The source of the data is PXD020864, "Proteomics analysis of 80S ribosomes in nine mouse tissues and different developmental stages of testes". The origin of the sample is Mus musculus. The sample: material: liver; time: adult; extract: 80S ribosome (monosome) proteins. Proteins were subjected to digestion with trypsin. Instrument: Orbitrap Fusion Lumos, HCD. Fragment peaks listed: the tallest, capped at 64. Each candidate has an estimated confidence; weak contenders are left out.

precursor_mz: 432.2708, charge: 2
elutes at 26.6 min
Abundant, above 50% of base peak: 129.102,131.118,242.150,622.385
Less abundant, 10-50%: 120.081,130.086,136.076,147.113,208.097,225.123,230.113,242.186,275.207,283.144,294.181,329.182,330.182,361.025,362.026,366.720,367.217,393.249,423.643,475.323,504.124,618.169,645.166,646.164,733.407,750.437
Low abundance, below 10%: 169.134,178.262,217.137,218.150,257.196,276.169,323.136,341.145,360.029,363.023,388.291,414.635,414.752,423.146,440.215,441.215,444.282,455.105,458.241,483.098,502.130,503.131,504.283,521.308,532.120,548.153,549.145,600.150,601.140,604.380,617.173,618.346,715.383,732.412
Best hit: LQFSLKK (99%)
Modifications: none | Elemental formula: C41H70N10O10 | Monoisotopic mass: 862.5276 Da | Error: -0.7 ppm | Measured neutral mass: 862.527 Da
Marked peaks: 147.113 (y1), 275.207 (y2), 388.291 (y3), 475.323 (y4), 622.385 (y5), 242.150 (b2), 129.102 (y1-H2O), 130.086 (y1-NH3), 257.196 (y2-H2O), 604.380 (y5-H2O), 366.720 (y6-H2O++), 367.217 (y6-NH3++), 225.123 (b2-NH3), 458.241 (b4-H2O), 120.081 (Imm-F)